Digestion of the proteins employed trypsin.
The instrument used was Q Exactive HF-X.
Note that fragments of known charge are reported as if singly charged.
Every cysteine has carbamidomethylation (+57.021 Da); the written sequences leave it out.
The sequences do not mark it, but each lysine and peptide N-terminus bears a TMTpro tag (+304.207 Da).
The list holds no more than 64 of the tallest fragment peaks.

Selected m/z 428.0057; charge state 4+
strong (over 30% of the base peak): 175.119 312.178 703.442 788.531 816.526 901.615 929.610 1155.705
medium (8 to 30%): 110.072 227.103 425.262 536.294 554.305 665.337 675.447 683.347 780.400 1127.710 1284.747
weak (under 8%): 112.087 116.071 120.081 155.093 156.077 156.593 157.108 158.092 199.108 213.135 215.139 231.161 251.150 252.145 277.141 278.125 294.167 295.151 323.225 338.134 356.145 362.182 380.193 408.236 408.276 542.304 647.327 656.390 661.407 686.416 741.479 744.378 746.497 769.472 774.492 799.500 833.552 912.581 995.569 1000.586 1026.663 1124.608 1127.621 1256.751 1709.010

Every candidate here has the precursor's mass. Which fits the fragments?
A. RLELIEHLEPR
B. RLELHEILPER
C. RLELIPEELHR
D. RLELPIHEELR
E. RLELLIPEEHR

C fits best. Ion types: b and y; matched: 6 for A, 4 for B, 15 for C, 6 for D and 8 for E.

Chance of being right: 0.99
Fragment annotation:
mz,ion
175.119,y1
312.178,y2
156.593,y2²⁺
425.262,y3
213.135,y3²⁺
554.305,y4
683.347,y5
780.400,y6
231.161,b1²⁺
703.442,b3
816.526,b4
929.610,b5
1026.663,b6
1155.705,b7
1284.747,b8
157.108,y1-H2O
158.092,y1-NH3
294.167,y2-H2O
295.151,y2-NH3
408.236,y3-NH3
536.294,y4-H2O
665.337,y5-H2O
686.416,b3-NH3
799.500,b4-NH3
912.581,b5-NH3
675.447,a3
788.531,a4
901.615,a5
1127.710,a7
1256.751,a8
1709.010,parent
199.108,internal PE-CO
227.103,internal PE
251.150,internal LH
338.134,internal PEE-H2O
356.145,internal PEE
362.182,internal ELH-H2O
380.193,internal ELH
110.072,immonium H
112.087,immonium R-NH3